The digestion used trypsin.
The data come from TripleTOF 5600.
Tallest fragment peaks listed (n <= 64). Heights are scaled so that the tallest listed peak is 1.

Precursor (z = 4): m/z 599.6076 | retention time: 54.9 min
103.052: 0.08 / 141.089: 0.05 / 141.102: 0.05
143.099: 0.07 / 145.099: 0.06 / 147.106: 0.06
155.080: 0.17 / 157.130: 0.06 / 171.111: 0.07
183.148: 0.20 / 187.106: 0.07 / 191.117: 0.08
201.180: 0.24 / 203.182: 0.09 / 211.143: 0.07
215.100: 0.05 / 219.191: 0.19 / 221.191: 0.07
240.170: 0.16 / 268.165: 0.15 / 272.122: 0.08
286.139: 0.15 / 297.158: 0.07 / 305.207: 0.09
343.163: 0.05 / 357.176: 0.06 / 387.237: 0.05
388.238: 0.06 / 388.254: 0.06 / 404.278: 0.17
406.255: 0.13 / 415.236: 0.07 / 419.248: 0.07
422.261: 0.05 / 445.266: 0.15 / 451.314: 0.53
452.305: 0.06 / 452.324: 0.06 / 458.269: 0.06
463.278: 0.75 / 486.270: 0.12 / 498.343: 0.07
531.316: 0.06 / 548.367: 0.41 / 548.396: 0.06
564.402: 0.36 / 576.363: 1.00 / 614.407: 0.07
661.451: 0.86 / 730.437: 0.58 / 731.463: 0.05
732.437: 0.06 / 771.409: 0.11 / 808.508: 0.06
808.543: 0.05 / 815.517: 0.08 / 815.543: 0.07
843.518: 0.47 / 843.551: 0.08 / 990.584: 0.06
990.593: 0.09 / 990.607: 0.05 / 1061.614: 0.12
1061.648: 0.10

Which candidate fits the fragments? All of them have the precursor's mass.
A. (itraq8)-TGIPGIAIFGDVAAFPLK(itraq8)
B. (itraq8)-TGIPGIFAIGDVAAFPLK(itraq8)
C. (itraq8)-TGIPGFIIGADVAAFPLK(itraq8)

Candidate B, (itraq8)-TGIPGIFAIGDVAAFPLK(itraq8).

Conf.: confident, 99%
Matched peaks: {"y1 +K(itraq8)": 451.314, "y2 +L": 564.402, "y3 +P": 661.451, "y4 +F": 808.508, "b1 +(itraq8)-T": 406.255, "b2 +G": 463.278, "b3 +I": 576.363, "b5 +PG": 730.437, "b6 +I": 843.518, "b7 +F": 990.593, "b8 +A": 1061.614, "b2-H2O": 445.266, "a3": 548.367, "PG internal": 155.080, "GI internal": 171.111, "IP-CO internal": 183.148, "DV-CO internal": 187.106, "IP internal": 211.143, "DV internal": 215.100, "GIP internal": 268.165, "GDV internal": 272.122, "IGD internal": 286.139, "AIGD internal": 357.176, "PGIFA internal": 486.270}